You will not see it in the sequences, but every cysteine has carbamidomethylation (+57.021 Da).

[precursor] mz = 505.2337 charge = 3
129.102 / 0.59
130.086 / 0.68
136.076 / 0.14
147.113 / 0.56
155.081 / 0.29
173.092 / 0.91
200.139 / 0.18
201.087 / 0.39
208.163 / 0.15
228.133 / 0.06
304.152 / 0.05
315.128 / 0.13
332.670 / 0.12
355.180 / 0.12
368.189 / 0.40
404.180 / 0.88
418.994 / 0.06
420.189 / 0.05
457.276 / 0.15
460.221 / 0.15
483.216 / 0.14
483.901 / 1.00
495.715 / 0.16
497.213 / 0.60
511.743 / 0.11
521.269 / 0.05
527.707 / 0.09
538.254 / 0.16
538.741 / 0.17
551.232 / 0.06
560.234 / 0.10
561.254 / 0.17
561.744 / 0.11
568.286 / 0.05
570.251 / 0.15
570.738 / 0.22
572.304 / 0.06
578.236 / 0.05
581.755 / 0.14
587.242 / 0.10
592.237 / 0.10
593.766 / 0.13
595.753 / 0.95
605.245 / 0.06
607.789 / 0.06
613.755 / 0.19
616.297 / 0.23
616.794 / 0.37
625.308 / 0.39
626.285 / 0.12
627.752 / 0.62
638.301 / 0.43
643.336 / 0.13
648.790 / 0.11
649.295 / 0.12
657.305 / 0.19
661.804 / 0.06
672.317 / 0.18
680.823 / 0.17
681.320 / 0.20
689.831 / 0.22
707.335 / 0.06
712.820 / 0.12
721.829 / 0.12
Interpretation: AENLLLDADM(ox)NIK plus a calcium ion in place of two protons (+37.947 Da), site not determined
Assignment confidence: very likely, 90%
Other candidates: none found
Precursor neutral mass: 1512.679 Da
Peak assignments: {"y1-H2O": 129.10, "y1-NH3": 130.09, "y1": 147.11, "a2": 173.09, "b2": 201.09, "b3": 315.13, "y4-CH4SO": 457.28, "precursor-CH4SO+++": 483.90, "y4": 521.27, "y5-CH4SO": 572.30, "y11-CH4SO++": 625.31, "y6-CH4SO": 643.34, "y11-NH3++": 648.79, "y11-NH3++ isotope": 649.30, "y11++": 657.31, "y12-CH4SO++": 689.83, "y6": 707.34, "y12-H2O++": 712.82, "y12++": 721.83}

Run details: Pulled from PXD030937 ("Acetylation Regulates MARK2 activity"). organism=Homo sapiens. The sample: strain: 293A; material: immunopurified MARK2 gel band from transfected cells; genotype: MARK2-K82R (kinase inactive) overexpression. Proteolysis: trypsin. How were the spectra acquired? On Q Exactive HF, using HCD.